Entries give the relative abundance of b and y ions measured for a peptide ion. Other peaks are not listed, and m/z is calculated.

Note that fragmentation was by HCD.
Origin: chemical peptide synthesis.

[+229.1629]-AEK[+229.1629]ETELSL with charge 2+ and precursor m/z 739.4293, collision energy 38
132.1019 3 y1
219.1339 8 y2
301.2073 10 b1
430.2499 13 b2
458.7788 18 b4^2
509.3027 18 b5^2
573.8240 100 b6^2
630.3660 38 b7^2
673.8820 21 b8^2
787.5078 2 b3
916.5504 2 b4
1017.5981 2 b5
1048.6088 3 y7
1146.6406 4 b6
1177.6514 2 y8
1259.7247 1 b7

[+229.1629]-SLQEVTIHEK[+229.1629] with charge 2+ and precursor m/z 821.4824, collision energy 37
317.2022 36 b1
376.2757 100 y1
430.2863 26 b2
505.3183 57 y2
558.3448 32 b3
642.3773 90 y3
687.3875 75 b4
755.4613 24 y4
786.4559 40 b5
856.5090 35 y5
887.5035 68 b6
955.5774 19 y6
1000.5876 26 b7
1137.6465 17 b8
1266.6891 13 b9
1325.7626 10 y9

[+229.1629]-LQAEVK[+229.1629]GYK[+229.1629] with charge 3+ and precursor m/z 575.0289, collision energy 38
343.2543 80 b1
376.2757 60 y1
471.3128 40 b2
477.3128 40 y4^2
526.8470 60 y5^2
564.3631 20 b6^2
591.3683 20 y6^2
596.3605 60 y3
626.8869 60 y7^2
671.3926 40 b4
690.9162 100 y8^2

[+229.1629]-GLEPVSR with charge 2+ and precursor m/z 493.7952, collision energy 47
175.1190 54 y1
262.1510 10 y2
287.1917 26 b1
361.2194 2 y3
400.2757 46 b2
458.2722 59 y4
529.3184 100 b3
587.3148 3 y5
626.3711 15 b4
725.4395 4 b5

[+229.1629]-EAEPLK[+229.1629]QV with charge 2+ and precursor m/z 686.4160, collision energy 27
246.1448 3 y2
359.2128 49 b1
407.2734 4 y5^2
430.2499 28 b2
559.2925 100 b3
563.8472 65 b6^2
603.4027 14 y3
627.8765 84 b7^2
716.4868 3 y4
769.4293 6 b5
813.5396 68 y5
942.5822 8 y6
1013.6193 18 y7

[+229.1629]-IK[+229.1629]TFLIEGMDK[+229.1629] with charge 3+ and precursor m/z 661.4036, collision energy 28
343.2543 4 b1
350.7597 4 b2^2
376.2757 26 y1
401.2836 4 b3^2
404.7072 3 y5^2
461.2493 2 y6^2
474.8178 30 b4^2
491.3027 15 y2
531.3598 59 b5^2
587.9019 81 b6^2
622.3431 11 y3
652.4232 100 b7^2
679.3646 46 y4
680.9338 28 b8^2
746.4541 11 b9^2
803.9676 25 b10^2
808.4072 29 y5
820.4783 4 y10^2
921.4913 11 y6
1034.5753 5 y7
1061.7123 2 b5

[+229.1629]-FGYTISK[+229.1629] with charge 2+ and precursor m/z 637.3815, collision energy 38
376.2757 65 y1
377.2386 73 b1
434.2601 51 b2
463.3078 100 y2
576.3918 33 y3
597.3234 39 b3
677.4395 39 y4
698.3711 46 b4
811.4551 21 b5
840.5028 12 y5
897.5243 35 y6

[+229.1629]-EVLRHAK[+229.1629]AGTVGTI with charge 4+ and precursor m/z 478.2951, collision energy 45
132.1019 100 y1
233.1496 24 y2
359.2128 33 b1
364.2368 31 b4^2
431.6116 17 b7^3
432.7663 17 b5^2
455.2906 15 b8^3
458.2812 41 b2
468.2849 8 b6^2
474.2978 34 b9^3
507.9804 46 b10^3
541.0032 24 b11^3
560.0103 31 b12^3
571.3653 25 b3
670.4040 18 y11^2
682.4324 11 b8^2
710.9431 8 b9^2
727.4664 7 b4
761.4669 19 b10^2
839.5118 5 b12^2
935.5624 6 b6

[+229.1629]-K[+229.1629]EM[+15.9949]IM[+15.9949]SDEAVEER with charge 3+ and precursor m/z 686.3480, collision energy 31
175.1190 49 y1
294.2177 5 b1^2
304.1616 100 y2
358.7390 31 b2^2
432.2567 19 b3^2
433.2041 4 y3
488.7987 18 b4^2
532.2725 4 y4
562.3164 14 b5^2
587.4281 3 b1
603.3097 19 y5
605.8325 3 b6^2
663.3459 28 b7^2
716.4707 3 b2
727.8672 20 b8^2
732.3522 43 y6
763.3857 28 b9^2
812.9200 21 b10^2
847.3792 12 y7
877.4413 50 b11^2
934.4113 26 y8
941.9626 17 b12^2
1081.4467 9 y9
1194.5306 4 y10
1341.5660 2 y11

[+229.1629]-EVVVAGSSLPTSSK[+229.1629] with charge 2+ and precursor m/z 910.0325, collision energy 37
359.2128 90 b1
376.2757 28 y1
458.2812 96 b2
463.3078 22 y2
550.3398 21 y3
557.3496 100 b3
651.3875 4 y4
656.4180 55 b4
727.4551 26 b5
748.4402 87 y5
784.4766 10 b6
861.5243 9 y6
871.5087 9 b7
948.5563 7 y7
958.5406 11 b8
1035.5884 6 y8
1071.6248 7 b9
1092.6099 16 y9
1163.6470 16 y10
1262.7153 8 y11
1361.7838 3 y12

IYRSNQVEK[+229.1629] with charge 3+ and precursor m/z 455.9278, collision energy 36
317.6690 6 b5^2
376.2757 57 y1
381.6983 6 b6^2
505.3183 100 y2
545.3143 9 y7^2
604.3867 21 y3
626.8460 24 y8^2
634.3307 22 b5
762.3893 36 b6